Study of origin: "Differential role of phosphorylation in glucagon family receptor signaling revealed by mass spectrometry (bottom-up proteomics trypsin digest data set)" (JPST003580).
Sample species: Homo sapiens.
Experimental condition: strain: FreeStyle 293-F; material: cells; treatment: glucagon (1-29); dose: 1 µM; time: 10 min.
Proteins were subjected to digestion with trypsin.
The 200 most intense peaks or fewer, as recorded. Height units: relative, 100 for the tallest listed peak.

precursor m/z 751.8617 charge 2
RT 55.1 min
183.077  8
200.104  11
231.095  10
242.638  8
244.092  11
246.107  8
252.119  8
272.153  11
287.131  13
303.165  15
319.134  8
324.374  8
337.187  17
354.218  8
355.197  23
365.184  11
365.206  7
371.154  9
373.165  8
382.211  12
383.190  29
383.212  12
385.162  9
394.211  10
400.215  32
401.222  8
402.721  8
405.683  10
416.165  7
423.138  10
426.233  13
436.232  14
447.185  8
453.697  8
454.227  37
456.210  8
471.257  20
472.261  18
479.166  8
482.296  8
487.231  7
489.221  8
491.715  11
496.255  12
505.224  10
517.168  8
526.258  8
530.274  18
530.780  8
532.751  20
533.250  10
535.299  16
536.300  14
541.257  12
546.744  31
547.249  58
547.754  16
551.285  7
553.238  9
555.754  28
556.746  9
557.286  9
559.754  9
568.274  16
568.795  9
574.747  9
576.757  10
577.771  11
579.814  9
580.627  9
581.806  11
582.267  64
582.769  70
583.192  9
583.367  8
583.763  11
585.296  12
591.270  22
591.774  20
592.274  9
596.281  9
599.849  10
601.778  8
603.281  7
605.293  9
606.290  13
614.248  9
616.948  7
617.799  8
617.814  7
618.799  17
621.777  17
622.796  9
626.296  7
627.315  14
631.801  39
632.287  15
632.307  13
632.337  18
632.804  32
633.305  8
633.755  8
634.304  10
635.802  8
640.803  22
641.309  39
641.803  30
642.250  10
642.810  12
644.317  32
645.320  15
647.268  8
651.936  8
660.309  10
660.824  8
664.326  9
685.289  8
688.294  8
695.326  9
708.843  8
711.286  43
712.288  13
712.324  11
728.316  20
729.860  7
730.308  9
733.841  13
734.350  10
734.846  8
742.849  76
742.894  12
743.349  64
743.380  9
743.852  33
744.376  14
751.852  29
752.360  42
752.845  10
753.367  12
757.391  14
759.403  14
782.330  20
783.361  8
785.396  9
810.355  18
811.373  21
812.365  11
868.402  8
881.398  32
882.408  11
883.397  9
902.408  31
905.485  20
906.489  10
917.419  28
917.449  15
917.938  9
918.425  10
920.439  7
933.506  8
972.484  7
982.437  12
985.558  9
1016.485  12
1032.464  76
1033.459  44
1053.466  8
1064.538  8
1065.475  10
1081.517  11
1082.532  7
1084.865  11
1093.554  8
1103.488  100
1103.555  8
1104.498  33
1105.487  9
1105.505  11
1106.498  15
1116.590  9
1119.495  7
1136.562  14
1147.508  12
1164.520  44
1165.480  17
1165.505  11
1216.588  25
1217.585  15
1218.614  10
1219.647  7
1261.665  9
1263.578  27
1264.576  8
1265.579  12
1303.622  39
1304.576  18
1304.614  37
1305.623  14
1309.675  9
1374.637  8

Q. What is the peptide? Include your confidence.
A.
1. QASLADC(+57.02)LNHAVGF (almost certain)

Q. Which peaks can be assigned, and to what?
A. y_10 1103.488, y_9 1032.464, precursor-H2O++ 742.849, b_11-NH3++ 582.769, precursor-H2O++ isotope 743.349, b_11-H2O++ 582.267, b_10-NH3++ 547.249, y_9 isotope 1033.459, b_11-NH3 1164.520, precursor++ isotope 752.360, b_12-H2O++ 631.801, y_12 1303.622, b_5-NH3 454.227, y_12 isotope 1304.614, precursor-H2O++ 2nd isotope 743.852, y_10 isotope 1104.498, b_4 400.215, y_6 644.317, b_10-H2O++ 546.744, precursor++ 751.852, b_4-NH3 383.190, b_10++ 555.754, y_8 917.419, b_12-NH3 1263.578, y_11 1216.588, b_12++ 640.803, b_11++ 591.270, b_7-H2O 728.316, b_11++ isotope 591.774, b_5 471.257, y_5 530.274, b_10-NH3++ isotope 547.754, b_6-H2O 568.274, y_11 isotope 1217.585, y_6 isotope 645.320, b_12-NH3++ 632.287, y_7 757.391, y_12 2nd isotope 1305.623, internal-LNHA 436.232, b_3 287.131, b_12-H2O++ isotope 632.307, b_4-H2O 382.211, b_12-NH3 2nd isotope 1265.579, y_10 2nd isotope 1105.505, b_2 200.104, y_8 isotope 918.425, b_13-H2O++ 660.309, b_11++ 2nd isotope 592.274, y_13 1374.637, b_12-NH3 isotope 1264.576, b_4 isotope 401.222, b_2-NH3 183.077

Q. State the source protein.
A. Exportin-T (XPOT, O43592), residues 644 to 657.

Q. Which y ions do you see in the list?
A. y5, y6, y7, y8, y9, y10, y11, y12 and y13.